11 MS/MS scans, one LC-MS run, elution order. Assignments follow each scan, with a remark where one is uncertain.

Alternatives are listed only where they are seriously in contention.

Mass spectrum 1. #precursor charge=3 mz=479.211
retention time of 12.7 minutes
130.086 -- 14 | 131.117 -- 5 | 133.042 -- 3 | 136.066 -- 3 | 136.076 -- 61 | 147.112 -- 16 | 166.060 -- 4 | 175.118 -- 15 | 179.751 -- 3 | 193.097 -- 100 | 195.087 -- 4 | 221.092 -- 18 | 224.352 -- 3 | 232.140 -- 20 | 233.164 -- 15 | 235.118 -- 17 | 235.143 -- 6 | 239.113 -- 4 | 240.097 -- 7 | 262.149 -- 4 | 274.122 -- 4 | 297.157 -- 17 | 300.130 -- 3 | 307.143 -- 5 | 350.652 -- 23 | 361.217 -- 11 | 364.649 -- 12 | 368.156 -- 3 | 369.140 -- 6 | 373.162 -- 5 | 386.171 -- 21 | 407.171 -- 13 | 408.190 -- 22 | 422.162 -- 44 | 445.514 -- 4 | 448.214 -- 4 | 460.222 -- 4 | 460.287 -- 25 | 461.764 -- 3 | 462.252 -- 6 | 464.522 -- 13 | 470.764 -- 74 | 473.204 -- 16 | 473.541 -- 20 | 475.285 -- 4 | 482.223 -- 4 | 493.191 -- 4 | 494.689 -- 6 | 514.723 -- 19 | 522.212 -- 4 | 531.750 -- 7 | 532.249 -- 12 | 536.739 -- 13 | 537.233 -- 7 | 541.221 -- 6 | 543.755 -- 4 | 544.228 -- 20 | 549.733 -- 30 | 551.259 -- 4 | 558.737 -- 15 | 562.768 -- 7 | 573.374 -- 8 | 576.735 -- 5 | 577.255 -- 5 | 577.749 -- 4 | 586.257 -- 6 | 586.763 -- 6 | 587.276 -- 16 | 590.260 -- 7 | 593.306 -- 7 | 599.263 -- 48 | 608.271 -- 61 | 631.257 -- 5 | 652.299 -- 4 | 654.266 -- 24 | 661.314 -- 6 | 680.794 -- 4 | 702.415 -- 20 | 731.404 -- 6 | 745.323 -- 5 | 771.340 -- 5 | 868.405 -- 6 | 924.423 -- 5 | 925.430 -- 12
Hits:
- GYVLQEDGKTC(cam)K plus a calcium ion in place of two protons (+37.947 Da), site not determined | 90%
Source protein: Fibrillin-2 (FBN2, P35556)
Protein positions: 2520-2531
Neutral mass: 1434.611 Da
Annotation: 147.11 -> y1, 307.14 -> y2, 408.19 -> y3, 593.31 -> y5, 297.16 -> y5^2, 558.74 -> y9^2, 608.27 -> y10^2, 221.09 -> b2, 514.72 -> b9^2, 130.09 -> y1-17, 493.19 -> y8-18^2, 549.73 -> y9-18^2, 599.26 -> y10-18^2, 680.79 -> y11-18^2, 193.10 -> a2, 473.20 -> p-18^3, 133.04 -> Imm-C(cam), 136.08 -> Imm-Y, 473.54 -> p-18^3 iso1

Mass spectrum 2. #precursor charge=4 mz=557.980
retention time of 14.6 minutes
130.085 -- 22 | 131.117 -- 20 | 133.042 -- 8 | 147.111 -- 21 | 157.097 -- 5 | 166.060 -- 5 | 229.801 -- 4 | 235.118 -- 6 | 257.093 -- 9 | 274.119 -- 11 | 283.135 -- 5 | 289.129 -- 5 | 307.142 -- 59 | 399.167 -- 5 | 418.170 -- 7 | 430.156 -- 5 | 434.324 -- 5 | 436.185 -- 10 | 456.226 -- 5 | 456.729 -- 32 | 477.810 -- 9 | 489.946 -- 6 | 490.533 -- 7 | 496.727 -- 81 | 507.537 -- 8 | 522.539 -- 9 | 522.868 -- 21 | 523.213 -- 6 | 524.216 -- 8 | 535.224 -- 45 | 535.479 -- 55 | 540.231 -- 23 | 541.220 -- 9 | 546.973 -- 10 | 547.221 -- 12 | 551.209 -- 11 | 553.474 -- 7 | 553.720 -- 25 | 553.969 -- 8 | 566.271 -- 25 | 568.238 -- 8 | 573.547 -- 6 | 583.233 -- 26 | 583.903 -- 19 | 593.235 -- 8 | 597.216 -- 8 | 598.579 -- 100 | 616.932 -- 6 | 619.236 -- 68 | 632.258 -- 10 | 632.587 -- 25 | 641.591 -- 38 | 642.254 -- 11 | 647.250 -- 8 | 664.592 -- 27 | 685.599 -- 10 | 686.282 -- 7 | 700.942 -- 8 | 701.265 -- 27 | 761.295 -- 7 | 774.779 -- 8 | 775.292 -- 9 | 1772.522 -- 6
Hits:
- IC(cam)PHGPGYTTDGRDIDEC(cam)K + a calcium ion in place of two protons (+37.947 Da) (site open) | 90%
Source protein: Fibrillin-2 (FBN2, P35556)
Protein positions: 2436-2454
Neutral mass: 2227.891 Da
Annotation: 147.11 -> y1, 307.14 -> y2, 436.19 -> y3, 551.21 -> y4, 496.73 -> y8^2, 523.21 -> y13^3, 274.12 -> b2, 283.14 -> b5^2, 619.24 -> b11^2, 522.54 -> b14^3, 598.58 -> b16^3, 641.59 -> b17^3, 130.09 -> y1-17, 418.17 -> y3-18, 775.29 -> y13-18^2, 553.47 -> p-18^4, 553.72 -> p-17^4, 235.12 -> int PH, 133.04 -> Imm-C(cam), 553.97 -> p-17^4 iso1

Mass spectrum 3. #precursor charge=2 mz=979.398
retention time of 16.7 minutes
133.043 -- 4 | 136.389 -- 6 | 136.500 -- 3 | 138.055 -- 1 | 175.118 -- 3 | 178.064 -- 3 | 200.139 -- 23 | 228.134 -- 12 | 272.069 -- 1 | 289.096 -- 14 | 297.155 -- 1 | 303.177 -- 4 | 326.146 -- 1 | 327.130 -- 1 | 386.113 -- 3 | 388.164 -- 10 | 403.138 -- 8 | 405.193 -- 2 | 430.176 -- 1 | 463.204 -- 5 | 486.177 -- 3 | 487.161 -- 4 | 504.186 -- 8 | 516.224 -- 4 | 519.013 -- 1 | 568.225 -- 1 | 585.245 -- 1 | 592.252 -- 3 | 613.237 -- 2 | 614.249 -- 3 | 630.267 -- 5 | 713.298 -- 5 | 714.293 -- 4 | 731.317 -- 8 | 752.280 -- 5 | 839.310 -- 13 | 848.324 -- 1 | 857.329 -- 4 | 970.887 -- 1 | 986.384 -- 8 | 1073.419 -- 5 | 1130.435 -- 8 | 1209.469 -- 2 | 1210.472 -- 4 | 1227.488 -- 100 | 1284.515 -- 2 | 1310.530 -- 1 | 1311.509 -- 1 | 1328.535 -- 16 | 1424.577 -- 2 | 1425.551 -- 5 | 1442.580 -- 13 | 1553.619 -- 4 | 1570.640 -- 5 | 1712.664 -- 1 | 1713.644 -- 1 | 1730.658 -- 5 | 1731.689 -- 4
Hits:
- (cam)-GIC(cam)QNTPGSFSC(cam)EC(cam)QR | 55%
- something else | 45%
Neutral mass: 1956.781 Da
Annotation: 175.12 -> y1, 303.18 -> y2, 463.20 -> y3, 592.25 -> y4, 752.28 -> y5, 839.31 -> y6, 986.38 -> y7, 1073.42 -> y8, 1130.44 -> y9, 1227.49 -> y10, 614.25 -> y10^2, 1328.54 -> y11, 1442.58 -> y12, 1570.64 -> y13, 1730.66 -> y14, 228.13 -> b2, 388.16 -> b3, 516.22 -> b4, 630.27 -> b5, 731.32 -> b6, 1209.47 -> y10-18, 1210.47 -> y10-17, 1310.53 -> y11-18, 1311.51 -> y11-17, 1424.58 -> y12-18, 1425.55 -> y12-17, 1553.62 -> y13-17, 1712.66 -> y14-18, 1713.64 -> y14-17, 857.33 -> y14-17^2, 613.24 -> b5-17, 713.30 -> b6-18, 714.29 -> b6-17, 200.14 -> a2, 970.89 -> p-17^2, 289.10 -> int C(cam)Q, 403.14 -> int C(cam)QN, 504.19 -> int C(cam)QNT, 133.04 -> Imm-C(cam)

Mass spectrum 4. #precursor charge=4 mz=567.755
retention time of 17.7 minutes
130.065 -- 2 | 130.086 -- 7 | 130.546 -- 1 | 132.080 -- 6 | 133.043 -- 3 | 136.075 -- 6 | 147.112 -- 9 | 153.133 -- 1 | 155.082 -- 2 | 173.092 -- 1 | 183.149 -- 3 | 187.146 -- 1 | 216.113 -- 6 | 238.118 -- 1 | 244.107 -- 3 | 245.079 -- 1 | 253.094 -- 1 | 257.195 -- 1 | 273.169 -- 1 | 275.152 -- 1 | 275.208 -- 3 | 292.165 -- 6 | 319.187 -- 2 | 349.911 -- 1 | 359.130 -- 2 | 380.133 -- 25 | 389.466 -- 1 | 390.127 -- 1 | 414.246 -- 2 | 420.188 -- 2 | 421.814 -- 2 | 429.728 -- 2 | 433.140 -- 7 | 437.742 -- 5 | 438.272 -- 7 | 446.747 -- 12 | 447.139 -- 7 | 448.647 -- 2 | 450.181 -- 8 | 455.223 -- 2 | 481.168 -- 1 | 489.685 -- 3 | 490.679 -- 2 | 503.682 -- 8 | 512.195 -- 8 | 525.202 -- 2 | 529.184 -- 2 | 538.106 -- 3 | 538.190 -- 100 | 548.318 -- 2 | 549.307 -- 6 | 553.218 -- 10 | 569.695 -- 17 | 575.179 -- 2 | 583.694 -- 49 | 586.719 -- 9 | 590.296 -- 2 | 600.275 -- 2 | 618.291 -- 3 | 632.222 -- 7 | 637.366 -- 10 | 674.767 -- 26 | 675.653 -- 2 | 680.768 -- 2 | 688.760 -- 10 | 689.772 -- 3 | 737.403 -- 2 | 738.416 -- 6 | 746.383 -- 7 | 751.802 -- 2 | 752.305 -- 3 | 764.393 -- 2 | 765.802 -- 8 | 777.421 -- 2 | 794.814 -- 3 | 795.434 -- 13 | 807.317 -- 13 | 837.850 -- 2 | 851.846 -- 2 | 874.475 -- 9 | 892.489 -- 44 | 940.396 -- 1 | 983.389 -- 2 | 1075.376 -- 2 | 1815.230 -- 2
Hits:
- GWGHQC(cam)ELC(cam)PLPGTAQYKK plus a calcium ion in place of two protons (+37.947 Da), site not determined | 90%
Source protein: Fibrillin-2 (FBN2, P35556)
Protein positions: 2417-2435
Neutral mass: 2266.991 Da
Annotation: 147.11 -> y1, 275.21 -> y2, 438.27 -> y3, 637.37 -> y5, 319.19 -> y5^2, 738.42 -> y6, 795.43 -> y7, 892.49 -> y8, 446.75 -> y8^2, 244.11 -> b2, 447.14 -> b7^2, 503.68 -> b8^2, 583.69 -> b9^2, 632.22 -> b10^2, 688.76 -> b11^2, 765.80 -> b13^2, 851.85 -> b15^2, 130.09 -> y1-17, 548.32 -> y4-18, 549.31 -> y4-17, 275.15 -> y4-17^2, 777.42 -> y7-18, 874.48 -> y8-18, 437.74 -> y8-18^2, 575.18 -> b9-17^2, 807.32 -> b14-18^2, 216.11 -> a2, 155.08 -> int PG, 173.09 -> int TA, 292.17 -> int YK, 455.22 -> int PGTAQ, 618.29 -> int PGTAQY, 133.04 -> Imm-C(cam), 136.08 -> Imm-Y

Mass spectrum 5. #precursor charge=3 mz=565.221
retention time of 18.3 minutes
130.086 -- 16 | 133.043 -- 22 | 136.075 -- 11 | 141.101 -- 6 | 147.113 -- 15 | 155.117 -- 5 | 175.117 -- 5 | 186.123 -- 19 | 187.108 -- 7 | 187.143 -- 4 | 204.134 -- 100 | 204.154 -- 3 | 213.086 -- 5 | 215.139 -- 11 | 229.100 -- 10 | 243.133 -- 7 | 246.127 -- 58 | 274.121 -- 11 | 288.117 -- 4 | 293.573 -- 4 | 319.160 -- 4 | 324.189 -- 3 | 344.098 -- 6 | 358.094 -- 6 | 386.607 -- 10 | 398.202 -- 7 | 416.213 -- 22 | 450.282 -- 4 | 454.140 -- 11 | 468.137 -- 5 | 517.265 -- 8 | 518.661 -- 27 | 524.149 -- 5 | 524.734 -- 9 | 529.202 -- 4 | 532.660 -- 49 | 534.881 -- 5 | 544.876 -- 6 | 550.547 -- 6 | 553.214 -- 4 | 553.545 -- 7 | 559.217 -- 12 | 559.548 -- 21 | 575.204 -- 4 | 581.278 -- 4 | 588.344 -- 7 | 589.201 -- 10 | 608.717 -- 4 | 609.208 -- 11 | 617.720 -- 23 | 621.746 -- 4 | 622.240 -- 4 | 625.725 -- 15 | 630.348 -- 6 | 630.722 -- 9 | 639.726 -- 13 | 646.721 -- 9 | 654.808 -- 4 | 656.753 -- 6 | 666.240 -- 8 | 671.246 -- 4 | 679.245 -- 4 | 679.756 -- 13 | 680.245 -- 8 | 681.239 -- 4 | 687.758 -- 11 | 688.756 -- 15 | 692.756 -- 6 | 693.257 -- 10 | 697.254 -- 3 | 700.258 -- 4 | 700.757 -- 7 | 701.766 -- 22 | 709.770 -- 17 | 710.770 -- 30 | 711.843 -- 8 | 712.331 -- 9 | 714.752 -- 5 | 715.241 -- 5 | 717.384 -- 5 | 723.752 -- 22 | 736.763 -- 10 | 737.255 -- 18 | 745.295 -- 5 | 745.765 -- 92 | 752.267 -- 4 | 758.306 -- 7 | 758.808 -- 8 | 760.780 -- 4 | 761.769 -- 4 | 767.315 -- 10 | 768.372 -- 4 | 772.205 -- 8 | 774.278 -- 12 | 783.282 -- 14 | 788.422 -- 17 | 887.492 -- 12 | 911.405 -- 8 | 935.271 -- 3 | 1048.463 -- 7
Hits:
- C(cam)LC(cam)NEGYELTPDGK with a calcium ion in place of two protons (+37.947 Da); the site is not settled | 90%
Source protein: Fibrillin-2 (FBN2, P35556)
Protein positions: 1999-2012
Neutral mass: 1692.641 Da
Annotation: 147.11 -> y1, 204.13 -> y2, 319.16 -> y3, 416.21 -> y4, 517.27 -> y5, 630.35 -> y6, 710.77 -> y12^2, 767.32 -> y13^2, 274.12 -> b2, 772.21 -> b6, 935.27 -> b7, 130.09 -> y1-17, 186.12 -> y2-18, 187.11 -> y2-17, 398.20 -> y4-18, 621.75 -> y11-18^2, 622.24 -> y11-17^2, 701.77 -> y12-18^2, 758.31 -> y13-18^2, 758.81 -> y13-17^2, 133.04 -> a1, 246.13 -> a2, 559.22 -> p-18^3, 559.55 -> p-17^3, 136.08 -> Imm-Y

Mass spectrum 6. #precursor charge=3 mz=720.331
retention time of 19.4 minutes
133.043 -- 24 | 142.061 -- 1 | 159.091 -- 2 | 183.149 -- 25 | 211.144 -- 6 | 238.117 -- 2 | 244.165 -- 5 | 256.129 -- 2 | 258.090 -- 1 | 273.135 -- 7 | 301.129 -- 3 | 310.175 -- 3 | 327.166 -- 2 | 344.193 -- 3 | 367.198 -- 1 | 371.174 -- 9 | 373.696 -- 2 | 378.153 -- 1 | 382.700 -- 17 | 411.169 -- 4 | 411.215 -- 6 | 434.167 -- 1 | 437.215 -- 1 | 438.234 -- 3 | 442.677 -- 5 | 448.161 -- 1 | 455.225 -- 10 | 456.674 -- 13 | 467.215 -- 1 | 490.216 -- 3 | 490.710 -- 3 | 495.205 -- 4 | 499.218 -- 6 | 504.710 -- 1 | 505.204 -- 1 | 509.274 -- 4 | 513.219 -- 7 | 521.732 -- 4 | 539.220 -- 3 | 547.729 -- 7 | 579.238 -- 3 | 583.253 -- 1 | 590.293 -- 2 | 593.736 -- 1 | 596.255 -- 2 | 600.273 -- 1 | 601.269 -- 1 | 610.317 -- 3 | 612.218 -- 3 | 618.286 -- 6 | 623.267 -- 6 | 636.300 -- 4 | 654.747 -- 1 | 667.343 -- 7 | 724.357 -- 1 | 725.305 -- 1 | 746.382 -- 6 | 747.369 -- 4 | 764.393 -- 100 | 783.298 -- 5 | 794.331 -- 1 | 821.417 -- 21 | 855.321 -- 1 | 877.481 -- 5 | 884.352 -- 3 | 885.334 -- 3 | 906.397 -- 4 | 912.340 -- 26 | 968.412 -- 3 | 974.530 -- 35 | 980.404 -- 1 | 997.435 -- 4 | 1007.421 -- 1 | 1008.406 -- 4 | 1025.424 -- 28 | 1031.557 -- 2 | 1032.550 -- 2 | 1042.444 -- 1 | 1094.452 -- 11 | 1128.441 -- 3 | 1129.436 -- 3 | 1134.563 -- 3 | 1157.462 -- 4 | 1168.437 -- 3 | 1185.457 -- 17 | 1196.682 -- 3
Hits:
- (cam)-GWGHQC(cam)ELC(cam)PLPGTAQYK | 45%
- GWGH(cam)QC(cam)ELC(cam)PLPGTAQYK | 25%
- something else | 30%
The doubt is over which residue is modified.
Neutral mass: 2157.971 Da
Annotation for the first candidate: 310.18 -> y2, 438.23 -> y3, 509.27 -> y4, 610.32 -> y5, 667.34 -> y6, 764.39 -> y7, 382.70 -> y7^2, 877.48 -> y8, 974.53 -> y9, 1134.56 -> y10, 301.13 -> b2, 495.21 -> b4, 623.27 -> b5, 783.30 -> b6, 912.34 -> b7, 456.67 -> b7^2, 1025.42 -> b8, 513.22 -> b8^2, 1185.46 -> b9, 746.38 -> y7-18, 747.37 -> y7-17, 373.70 -> y7-18^2, 448.16 -> b7-17^2, 1007.42 -> b8-18, 1008.41 -> b8-17, 1168.44 -> b9-17, 273.14 -> a2, 467.22 -> a4, 884.35 -> a7, 997.44 -> a8, 1157.46 -> a9, 183.15 -> int PL-28, 211.14 -> int PL, 238.12 -> int PGT-18, 256.13 -> int PGT, 258.09 -> int C(cam)P, 327.17 -> int PGTA, 371.17 -> int LC(cam)P, 455.23 -> int PGTAQ, 618.29 -> int PGTAQY, 133.04 -> Imm-C(cam), 159.09 -> Imm-W

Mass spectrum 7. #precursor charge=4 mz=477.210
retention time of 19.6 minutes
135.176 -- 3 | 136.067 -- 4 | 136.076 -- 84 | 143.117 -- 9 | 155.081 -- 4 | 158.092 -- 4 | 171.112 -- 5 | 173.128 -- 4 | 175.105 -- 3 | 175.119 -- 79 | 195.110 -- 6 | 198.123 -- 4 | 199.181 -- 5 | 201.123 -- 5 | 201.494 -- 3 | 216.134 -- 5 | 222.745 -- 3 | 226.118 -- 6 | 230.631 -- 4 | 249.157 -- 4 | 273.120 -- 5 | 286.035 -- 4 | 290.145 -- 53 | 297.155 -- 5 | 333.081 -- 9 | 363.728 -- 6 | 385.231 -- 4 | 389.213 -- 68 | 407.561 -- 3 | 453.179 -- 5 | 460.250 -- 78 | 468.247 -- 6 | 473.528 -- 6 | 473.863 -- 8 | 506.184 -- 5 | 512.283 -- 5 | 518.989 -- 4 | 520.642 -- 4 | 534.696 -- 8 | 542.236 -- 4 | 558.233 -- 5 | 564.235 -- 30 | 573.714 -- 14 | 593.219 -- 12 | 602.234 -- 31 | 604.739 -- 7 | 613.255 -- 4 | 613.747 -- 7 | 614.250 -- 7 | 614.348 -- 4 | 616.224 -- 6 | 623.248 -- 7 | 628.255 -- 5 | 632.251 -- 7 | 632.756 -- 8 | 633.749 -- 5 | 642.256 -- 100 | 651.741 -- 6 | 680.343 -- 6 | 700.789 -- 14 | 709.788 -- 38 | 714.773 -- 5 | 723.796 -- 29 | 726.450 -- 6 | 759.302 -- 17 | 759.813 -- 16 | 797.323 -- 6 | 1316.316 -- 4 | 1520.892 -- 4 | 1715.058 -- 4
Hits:
- SKPGAAMVEMADGYAVDR plus a calcium ion in place of two protons (+37.947 Da), site not determined | 90%
Source protein: Heterogeneous nuclear ribonucleoprotein L (HNRNPL, P14866)
Protein positions: 417-434
Neutral mass: 1904.811 Da
Annotation: 175.12 -> y1, 290.15 -> y2, 389.21 -> y3, 195.11 -> y3^2, 460.25 -> y4, 230.63 -> y4^2, 680.34 -> y6, 632.25 -> y11^2, 797.32 -> y15^2, 216.13 -> b2, 512.28 -> b6, 613.75 -> b12^2, 642.26 -> b13^2, 723.80 -> b14^2, 759.30 -> b15^2, 158.09 -> y1-17, 273.12 -> y2-17, 573.71 -> y10-18^2, 623.25 -> y11-18^2, 759.81 -> y14-18^2, 198.12 -> b2-18, 604.74 -> b12-18^2, 633.75 -> b13-17^2, 714.77 -> b14-18^2, 143.12 -> int AV-28, 155.08 -> int PG, 171.11 -> int AV, 226.12 -> int PGA, 297.16 -> int PGAA, 136.08 -> Imm-Y, 614.25 -> b12^2 iso1, 632.76 -> y11^2 iso1

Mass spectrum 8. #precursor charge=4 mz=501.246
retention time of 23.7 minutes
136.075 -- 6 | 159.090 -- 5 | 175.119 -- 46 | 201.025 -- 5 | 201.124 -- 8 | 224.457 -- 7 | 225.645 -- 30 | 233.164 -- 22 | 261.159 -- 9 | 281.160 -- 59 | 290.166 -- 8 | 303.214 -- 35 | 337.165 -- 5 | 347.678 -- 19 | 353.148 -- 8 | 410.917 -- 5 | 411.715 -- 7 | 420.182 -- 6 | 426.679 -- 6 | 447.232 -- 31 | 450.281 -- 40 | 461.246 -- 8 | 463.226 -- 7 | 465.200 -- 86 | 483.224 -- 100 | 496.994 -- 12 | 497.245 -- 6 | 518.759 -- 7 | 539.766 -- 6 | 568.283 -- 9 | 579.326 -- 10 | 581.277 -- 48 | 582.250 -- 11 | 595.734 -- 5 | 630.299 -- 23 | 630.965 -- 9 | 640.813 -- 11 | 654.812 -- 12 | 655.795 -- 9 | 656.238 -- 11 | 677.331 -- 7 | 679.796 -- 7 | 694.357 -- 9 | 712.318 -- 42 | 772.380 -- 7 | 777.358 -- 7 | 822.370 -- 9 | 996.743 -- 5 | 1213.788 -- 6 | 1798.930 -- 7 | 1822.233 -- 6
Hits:
- LFVGNLPADITEDEFKR + a potassium ion in place of a proton (+37.956 Da) (site open) | 90%
Source protein: Splicing factor, proline- and glutamine-rich (SFPQ, P23246)
Protein positions: 299-315
Neutral mass: 2000.955 Da
Annotation: 175.12 -> y1, 303.21 -> y2, 450.28 -> y3, 225.65 -> y3^2, 579.33 -> y4, 290.17 -> y4^2, 694.36 -> y5, 347.68 -> y5^2, 679.80 -> y11^2, 581.28 -> y15^3, 630.30 -> y16^3, 261.16 -> b2, 281.16 -> y4-18^2, 677.33 -> y5-17, 233.16 -> a2, 496.99 -> p-17^4, 497.25 -> p-17^4 iso1

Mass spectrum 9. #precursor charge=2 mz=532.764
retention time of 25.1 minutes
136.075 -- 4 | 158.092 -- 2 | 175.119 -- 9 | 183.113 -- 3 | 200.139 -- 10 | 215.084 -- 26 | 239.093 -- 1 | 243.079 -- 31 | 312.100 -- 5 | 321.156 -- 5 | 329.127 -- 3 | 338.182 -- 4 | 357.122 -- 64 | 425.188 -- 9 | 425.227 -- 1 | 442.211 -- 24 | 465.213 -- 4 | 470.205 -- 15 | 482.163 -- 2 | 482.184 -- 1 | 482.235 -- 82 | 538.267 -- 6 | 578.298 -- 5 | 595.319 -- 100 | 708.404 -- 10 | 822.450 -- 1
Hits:
- C(pyrocam)VNIIGSYR | 75%
- something else | 25%
Neutral mass: 1063.513 Da
Annotation: 175.12 -> y1, 338.18 -> y2, 482.24 -> y4, 595.32 -> y5, 708.40 -> y6, 822.45 -> y7, 243.08 -> b2, 357.12 -> b3, 470.21 -> b4, 158.09 -> y1-17, 321.16 -> y2-17, 465.21 -> y4-17, 578.30 -> y5-17, 215.08 -> a2, 329.13 -> a3, 442.21 -> a4, 136.08 -> Imm-Y

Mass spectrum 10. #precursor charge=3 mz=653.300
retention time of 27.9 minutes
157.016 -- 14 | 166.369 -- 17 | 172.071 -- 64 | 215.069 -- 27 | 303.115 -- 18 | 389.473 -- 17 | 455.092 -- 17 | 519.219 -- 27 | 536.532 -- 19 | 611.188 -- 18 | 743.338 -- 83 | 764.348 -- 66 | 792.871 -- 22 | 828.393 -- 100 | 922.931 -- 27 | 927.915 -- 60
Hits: no peptide assigned
Neutral mass: 1956.878 Da

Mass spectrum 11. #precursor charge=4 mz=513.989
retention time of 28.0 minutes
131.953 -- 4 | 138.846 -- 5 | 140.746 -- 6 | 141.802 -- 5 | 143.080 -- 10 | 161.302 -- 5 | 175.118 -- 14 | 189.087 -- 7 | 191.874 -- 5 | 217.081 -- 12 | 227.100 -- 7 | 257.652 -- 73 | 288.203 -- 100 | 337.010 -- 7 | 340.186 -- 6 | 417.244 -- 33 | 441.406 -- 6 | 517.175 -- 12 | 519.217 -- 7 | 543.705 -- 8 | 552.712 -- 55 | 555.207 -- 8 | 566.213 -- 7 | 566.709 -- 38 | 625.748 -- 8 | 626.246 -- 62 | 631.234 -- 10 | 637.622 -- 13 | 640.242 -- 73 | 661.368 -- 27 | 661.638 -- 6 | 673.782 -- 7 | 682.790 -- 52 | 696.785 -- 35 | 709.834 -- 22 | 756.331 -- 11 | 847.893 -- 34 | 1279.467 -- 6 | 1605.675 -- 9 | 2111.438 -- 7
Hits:
- AASEFESSEGVFLFPELR plus a potassium ion in place of a proton (+37.956 Da), site not determined | 90%
Source protein: Calsyntenin-1 (CLSTN1, O94985)
Protein positions: 666-683
Neutral mass: 2051.927 Da
Annotation: 175.12 -> y1, 288.20 -> y2, 417.24 -> y3, 257.65 -> y4^2, 661.37 -> y5, 709.83 -> y12^2, 847.89 -> y14^2, 143.08 -> b2, 1279.47 -> b12, 340.19 -> int PEL

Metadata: This sample is of Homo sapiens origin. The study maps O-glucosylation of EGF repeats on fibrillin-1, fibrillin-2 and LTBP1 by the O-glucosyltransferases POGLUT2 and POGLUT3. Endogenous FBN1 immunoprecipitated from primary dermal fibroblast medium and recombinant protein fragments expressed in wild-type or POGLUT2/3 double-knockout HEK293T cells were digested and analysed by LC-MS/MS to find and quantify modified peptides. Digestion protease: trypsin. The instrument was Q Exactive, and the fragmentation method was HCD.